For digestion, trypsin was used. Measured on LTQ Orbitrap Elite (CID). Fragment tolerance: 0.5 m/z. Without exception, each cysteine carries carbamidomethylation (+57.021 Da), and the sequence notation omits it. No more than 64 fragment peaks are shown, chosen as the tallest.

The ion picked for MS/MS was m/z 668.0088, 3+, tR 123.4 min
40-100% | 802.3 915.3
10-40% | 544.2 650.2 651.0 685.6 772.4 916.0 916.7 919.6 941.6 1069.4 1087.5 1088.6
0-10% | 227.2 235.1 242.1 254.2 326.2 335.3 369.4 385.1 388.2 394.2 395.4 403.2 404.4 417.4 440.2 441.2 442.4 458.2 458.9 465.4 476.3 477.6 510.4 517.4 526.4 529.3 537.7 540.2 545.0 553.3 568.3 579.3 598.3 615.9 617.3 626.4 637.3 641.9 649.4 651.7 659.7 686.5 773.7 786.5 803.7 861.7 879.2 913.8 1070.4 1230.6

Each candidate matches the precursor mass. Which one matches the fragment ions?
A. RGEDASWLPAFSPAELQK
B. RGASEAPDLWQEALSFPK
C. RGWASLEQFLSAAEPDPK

Option A.

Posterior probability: 99%
Peak assignments: 326.2: b3-NH3, 388.2: y3, 440.2: b4-H2O, 441.2: b4-NH3, 517.4: y4, 529.3: b5, 544.2: y10++, 615.9: b11++, 650.2: b12-H2O++, 685.6: y6, 686.5: y6 isotope, 772.4: y7, 802.3: b7, 915.3: b8, 919.6: y8 or b17-H2O++, 1087.5: y10, 1088.6: y10 isotope, 1230.6: b11